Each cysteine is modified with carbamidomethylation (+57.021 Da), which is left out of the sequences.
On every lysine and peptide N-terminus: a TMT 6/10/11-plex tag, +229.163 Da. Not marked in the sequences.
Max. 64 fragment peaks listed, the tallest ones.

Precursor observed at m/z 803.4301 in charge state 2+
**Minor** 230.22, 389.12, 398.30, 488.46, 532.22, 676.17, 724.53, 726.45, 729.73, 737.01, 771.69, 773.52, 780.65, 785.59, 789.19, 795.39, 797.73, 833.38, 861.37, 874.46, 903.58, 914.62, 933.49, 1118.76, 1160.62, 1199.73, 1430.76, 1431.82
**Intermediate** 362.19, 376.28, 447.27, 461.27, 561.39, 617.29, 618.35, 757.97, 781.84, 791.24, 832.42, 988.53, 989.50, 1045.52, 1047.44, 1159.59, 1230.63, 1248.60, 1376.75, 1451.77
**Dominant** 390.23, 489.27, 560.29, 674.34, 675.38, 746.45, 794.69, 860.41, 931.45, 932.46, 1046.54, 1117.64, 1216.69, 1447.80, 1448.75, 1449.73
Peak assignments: 362.19 a1 | 376.28 y1 | 390.23 b1 | 447.27 y2 | 461.27 a2 | 489.27 b2 | 532.22 a3 | 560.29 b3 | 561.39 y3 | 617.29 b4 | 618.35 y4 | 674.34 b5 | 675.38 y5 | 746.45 y6 | 794.69 p-H2O++ | 832.42 a6 | 860.41 b6 | 861.37 b6 isotope | 931.45 b7 | 932.46 y7 | 933.49 y7 isotope | 988.53 b8 | 989.50 y8 | 1045.52 b9 | 1046.54 y9 | 1047.44 y9 isotope | 1117.64 y10 | 1118.76 y10 isotope | 1159.59 b10 | 1160.62 b10 isotope | 1199.73 y11-NH3 | 1216.69 y11 | 1230.63 b11
Suggested sequence: CVAGGWAGGNAK - firm
PTMs: only the fixed ones
Mass error: -2.6 ppm
Matched intensity: 74%
Bond coverage: 11 of 11
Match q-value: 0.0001
Protein match: Dihydropteridine reductase (Qdpr, P11348)
Residues: 82-93
Organism: Rattus norvegicus
Precursor neutral mass: 1604.846 Da
Peptide ends: one end was not made by the enzyme
Stretches of unproven order: none

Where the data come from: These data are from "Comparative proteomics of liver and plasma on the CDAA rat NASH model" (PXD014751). Biological source: Rattus norvegicus. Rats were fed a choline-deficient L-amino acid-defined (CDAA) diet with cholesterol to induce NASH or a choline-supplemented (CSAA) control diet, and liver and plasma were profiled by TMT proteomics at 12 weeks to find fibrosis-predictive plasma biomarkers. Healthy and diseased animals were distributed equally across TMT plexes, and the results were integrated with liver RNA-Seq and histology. The digestion used trypsin. The fragmentation method was CID, and the measurements were made on Orbitrap Fusion Lumos. Fragment m/z values are accurate only to about 0.5.